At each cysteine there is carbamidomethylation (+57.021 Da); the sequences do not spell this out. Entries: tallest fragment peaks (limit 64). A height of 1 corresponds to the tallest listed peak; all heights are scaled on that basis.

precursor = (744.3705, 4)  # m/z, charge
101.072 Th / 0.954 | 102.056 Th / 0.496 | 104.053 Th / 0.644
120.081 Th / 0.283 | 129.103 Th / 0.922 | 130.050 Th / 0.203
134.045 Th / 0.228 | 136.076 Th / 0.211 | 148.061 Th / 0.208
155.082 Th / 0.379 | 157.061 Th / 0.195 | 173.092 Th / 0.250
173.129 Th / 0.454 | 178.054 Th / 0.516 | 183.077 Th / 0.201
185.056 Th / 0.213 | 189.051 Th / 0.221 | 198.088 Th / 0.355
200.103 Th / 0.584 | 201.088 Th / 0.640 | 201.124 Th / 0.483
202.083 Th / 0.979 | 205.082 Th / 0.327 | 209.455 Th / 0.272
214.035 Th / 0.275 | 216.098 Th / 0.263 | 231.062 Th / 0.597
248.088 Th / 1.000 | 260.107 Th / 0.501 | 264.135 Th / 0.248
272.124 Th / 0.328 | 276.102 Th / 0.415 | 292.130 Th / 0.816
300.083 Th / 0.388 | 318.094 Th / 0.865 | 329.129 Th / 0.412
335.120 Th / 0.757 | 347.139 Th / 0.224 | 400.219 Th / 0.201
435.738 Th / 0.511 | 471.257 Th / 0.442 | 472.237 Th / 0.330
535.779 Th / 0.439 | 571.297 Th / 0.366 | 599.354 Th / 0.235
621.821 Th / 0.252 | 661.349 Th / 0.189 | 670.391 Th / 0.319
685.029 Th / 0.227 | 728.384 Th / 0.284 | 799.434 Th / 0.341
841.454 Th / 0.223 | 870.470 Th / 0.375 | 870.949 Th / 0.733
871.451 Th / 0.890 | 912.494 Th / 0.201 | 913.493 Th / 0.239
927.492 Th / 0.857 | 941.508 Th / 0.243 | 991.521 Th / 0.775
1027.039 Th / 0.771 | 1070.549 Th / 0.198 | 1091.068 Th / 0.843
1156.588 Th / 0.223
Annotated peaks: 134.05 -> y1 +D, 248.09 -> y2 +N, 335.12 -> y3 +S, 599.35 -> b6, 670.39 -> b7 +A, 799.43 -> b8 +E, 400.22 -> b8++, 870.47 -> b9 +A, 435.74 -> b9++, 941.51 -> b10 +A, 471.26 -> b10++, 1070.55 -> b11 +E, 535.78 -> b11++, 571.30 -> b12++ +A, 621.82 -> b13++ +T, 728.38 -> b15++ +GR, 870.95 -> b18++ +LGD, 927.49 -> b19++ +L, 991.52 -> b20++ +Q, 661.35 -> b20+++, 1027.04 -> b21++ +A, 685.03 -> b21+++, 1091.07 -> b22++ +Q, 1156.59 -> b23++ +M, 231.06 -> y2-NH3, 318.09 -> y3-NH3, 155.08 -> AT-H2O internal, 173.09 -> AT internal, 173.13 -> SL-CO internal, 183.08 -> AE-H2O internal, 198.09 -> QS-H2O internal, 200.10 -> QA internal, 201.09 -> AE internal, 201.12 -> SL internal, 202.08 -> SN internal, 216.10 -> QS internal, 260.11 -> QM internal, 272.12 -> AAE internal, 329.13 -> MQS-H2O internal, 347.14 -> MQS internal, 101.07 -> imm. Q, 102.06 -> imm. E, 104.05 -> imm. M, 871.45 -> b18++ isotope
Rank 1: KAKAAEAEAAEATGRLGDLQAQMQSLSND
Probability: 0.99
PTMs: none
Theoretical neutral mass: 2973.4462 Da
Mass error: +2.3 ppm
Explained intensity: 76%
Stretches of unproven order: K1-E6, G14-R15, L16-D18, Q24-L26

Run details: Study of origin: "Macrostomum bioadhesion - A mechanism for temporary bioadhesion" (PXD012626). The specimen is from Macrostomum lignano. The study identifies the proteins behind temporary adhesion in the flatworm Macrostomum lignano. Adhesive footprints from intact and tail-amputated worms, deglycosylated tail tissue, and lectin PNA pull-downs with blocked-lectin controls were analysed by LC-MS/MS after digestion with different proteases. The protease here was Lys-N. Spectra from Q Exactive, fragmentation method HCD.